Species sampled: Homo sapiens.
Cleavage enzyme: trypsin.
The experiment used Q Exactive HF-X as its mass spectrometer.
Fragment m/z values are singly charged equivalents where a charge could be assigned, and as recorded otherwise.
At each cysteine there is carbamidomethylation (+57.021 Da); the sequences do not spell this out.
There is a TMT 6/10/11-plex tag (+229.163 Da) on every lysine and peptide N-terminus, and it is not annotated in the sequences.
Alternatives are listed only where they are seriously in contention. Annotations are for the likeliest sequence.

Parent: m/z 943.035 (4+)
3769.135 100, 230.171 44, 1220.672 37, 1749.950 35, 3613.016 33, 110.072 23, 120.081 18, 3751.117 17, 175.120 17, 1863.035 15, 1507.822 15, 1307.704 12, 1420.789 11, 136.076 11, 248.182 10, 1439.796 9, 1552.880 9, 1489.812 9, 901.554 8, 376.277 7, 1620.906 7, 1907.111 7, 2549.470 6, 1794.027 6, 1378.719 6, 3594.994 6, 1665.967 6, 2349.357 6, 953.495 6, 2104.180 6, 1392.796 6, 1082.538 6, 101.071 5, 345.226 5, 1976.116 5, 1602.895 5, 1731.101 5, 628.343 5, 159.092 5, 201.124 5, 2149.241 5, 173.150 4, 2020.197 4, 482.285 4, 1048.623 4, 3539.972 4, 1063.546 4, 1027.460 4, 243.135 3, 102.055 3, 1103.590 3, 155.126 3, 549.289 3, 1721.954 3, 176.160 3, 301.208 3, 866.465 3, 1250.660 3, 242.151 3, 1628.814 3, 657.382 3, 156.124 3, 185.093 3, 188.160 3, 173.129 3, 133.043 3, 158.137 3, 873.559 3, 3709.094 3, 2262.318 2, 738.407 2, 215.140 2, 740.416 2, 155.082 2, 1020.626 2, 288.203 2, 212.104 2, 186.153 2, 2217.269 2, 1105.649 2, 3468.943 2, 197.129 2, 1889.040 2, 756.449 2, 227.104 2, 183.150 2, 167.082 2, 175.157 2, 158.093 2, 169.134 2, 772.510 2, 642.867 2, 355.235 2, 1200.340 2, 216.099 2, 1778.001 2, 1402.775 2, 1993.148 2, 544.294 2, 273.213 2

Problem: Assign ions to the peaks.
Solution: 175.120 = y1 | 288.203 = y2 | 345.226 = y3 | 482.285 = y4 | 738.407 = y6 | 866.465 = y7 | 953.495 = y8 | 1082.538 = y9 | 1439.796 = y10 | 1552.880 = y11 | 1665.967 = y12 | 1794.027 = y13 | 1907.111 = y14 | 2020.197 = y15 | 2149.241 = y16 | 2262.318 = y17 | 2349.357 = y18 | 2549.470 = y20 | 3468.943 = y26 | 301.208 = b1 | 772.510 = b3 | 901.554 = b4 | 1048.623 = b5 | 1105.649 = b6 | 1220.672 = b7 | 1307.704 = b8 | 1420.789 = b9 | 1507.822 = b10 | 1620.906 = b11 | 1749.950 = b12 | 1863.035 = b13 | 1976.116 = b14 | 2104.180 = b15 | 2217.269 = b16 | 3594.994 = b26 | 158.093 = y1-NH3 | 1402.775 = b9-H2O | 1489.812 = b10-H2O | 1602.895 = b11-H2O | 273.213 = a1 | 873.559 = a4 | 1020.626 = a5 | 1392.796 = a9 | 1721.954 = a12 | 3769.135 = precursor | 173.129 = internal SL-CO | 201.124 = internal SL | 215.140 = internal LE-CO | 216.099 = internal SQ | 242.151 = internal LQ | 243.135 = internal LE | 355.235 = internal ILQ | 101.071 = imm(Q) | 102.055 = imm(E) | 110.072 = imm(H) | 120.081 = imm(F) | 230.171 = whole tag

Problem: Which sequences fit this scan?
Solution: ANKEFGDSLSLEILQIIKESQQQHGLR [almost certain, 99%]

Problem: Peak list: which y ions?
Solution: y1, y2, y3, y4, y6, y7, y8, y9, y10, y11, y12, y13, y14, y15, y16, y17, y18, y20 and y26.